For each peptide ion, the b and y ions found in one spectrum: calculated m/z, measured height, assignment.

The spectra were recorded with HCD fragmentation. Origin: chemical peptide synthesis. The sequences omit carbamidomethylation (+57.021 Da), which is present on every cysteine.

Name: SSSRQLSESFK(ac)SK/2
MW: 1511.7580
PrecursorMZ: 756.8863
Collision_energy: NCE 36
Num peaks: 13
147.113 48 y1
234.145 100 y2
404.250 64 y3
418.204 12 b4
551.319 13 y4
638.351 19 y5
659.347 12 b6
746.379 13 b7
854.425 20 y7
875.422 66 b8
962.454 50 b9
1109.522 88 b10
1279.628 57 b11

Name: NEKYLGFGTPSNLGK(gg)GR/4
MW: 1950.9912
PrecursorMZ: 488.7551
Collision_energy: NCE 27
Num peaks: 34
175.119 2 y1
232.140 11 y2
237.643 3 y3 2+
244.093 7 b2
266.154 3 y4 2+
268.129 2 b4 2+
314.842 6 y8 3+
322.696 5 y5 2+
348.525 2 y9 3+
353.182 1 b6 2+
372.188 4 b3
379.717 2 y6 2+
423.233 3 y7 2+
455.227 2 b8 2+
471.759 100 y8 2+
473.256 7 y13 3+
474.278 12 y3
505.751 3 b9 2+
522.283 9 y9 2+
531.300 81 y4
535.251 10 b4
550.794 5 y10 2+
593.300 1 b16 3+
613.323 1 y16 3+
624.328 1 y11 2+
644.384 14 y5
648.335 6 b5
705.357 22 b6
758.427 14 y6
845.459 15 y7
852.425 5 b7
909.446 5 b8
942.512 10 y8
1010.494 4 b9

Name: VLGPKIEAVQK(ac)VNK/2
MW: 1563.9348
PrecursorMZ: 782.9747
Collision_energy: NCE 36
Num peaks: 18
147.113 26 y1
213.160 24 b2
261.156 100 y2
270.181 36 b3
360.224 40 y3
530.330 31 y4
603.366 33 b11 2+
608.413 25 b6
658.388 14 y5
676.898 24 y12 2+
737.456 28 b7
808.493 40 b8
828.494 13 y7
907.561 47 b9
957.536 60 y8
1035.620 56 b10
1070.620 49 y9
1205.725 10 b11